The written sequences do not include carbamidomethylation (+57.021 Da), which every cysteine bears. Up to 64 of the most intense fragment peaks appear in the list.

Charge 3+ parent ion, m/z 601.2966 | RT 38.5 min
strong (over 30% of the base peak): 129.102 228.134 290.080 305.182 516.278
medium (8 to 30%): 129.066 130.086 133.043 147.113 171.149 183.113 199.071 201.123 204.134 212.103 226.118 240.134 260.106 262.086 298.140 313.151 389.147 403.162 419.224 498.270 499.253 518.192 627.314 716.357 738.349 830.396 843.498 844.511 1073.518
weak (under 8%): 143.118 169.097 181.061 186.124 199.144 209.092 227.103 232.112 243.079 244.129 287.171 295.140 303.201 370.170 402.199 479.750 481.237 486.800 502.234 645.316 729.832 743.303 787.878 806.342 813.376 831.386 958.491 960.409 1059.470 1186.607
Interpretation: GAVVCELDKNAEPNTGK
Estimated confidence: 99%
Modifications: only the fixed ones
Precursor mass error: +0.2 ppm
Explained intensity: 84%
Backbone bonds with an ion: 14 of 16
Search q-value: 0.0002
Precursor neutral mass: 1800.868 Da
Residues the ladder does not order: G1-A2, C5-E6
Assignments:
y5 516.278
y1-H2O 129.102
b3 228.134
int(CE) 290.080
y3 305.182
int(VV-CO) 171.149
y2 204.134
y1 147.113
int(VC) 260.106
int(CE-CO) 262.086
imm(C(cam)) 133.043
int(VCE) 389.147
y7 716.357
y1-NH3 130.086
b2 129.066
int(PN) 212.103
y6-H2O 627.314
y8 830.396
int(PNT) 313.151
y13^2 738.349
y4 419.224
y5-H2O 498.270
int(CELD) 518.192
int(CEL) 403.162
y5-NH3 499.253
y10 1073.518
int(AEP) 298.140
y9 958.491
y2-H2O 186.124
int(VV) 199.144
y13-NH3^2 729.832
int(DK) 244.129
int(EP) 227.103
y8-NH3 813.376
y6 645.316
int(PNT-H2O) 295.140
y14^2 787.878
int(VC-CO) 232.112
int(PNTG) 370.170
y9^2 479.750
y3-H2O 287.171
y4-NH3 402.199
int(EP-H2O) 209.092
y11 1186.607
int(VCEL) 502.234

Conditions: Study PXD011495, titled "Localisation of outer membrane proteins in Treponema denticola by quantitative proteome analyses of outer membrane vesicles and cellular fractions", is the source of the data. Organism of origin: Treponema denticola ATCC 35405. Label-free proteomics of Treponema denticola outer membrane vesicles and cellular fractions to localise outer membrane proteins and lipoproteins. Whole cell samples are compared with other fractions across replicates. Experimental condition: strain: ATCC 35405. Digestion: trypsin. The mass spectrometer used for acquisition was Q Exactive.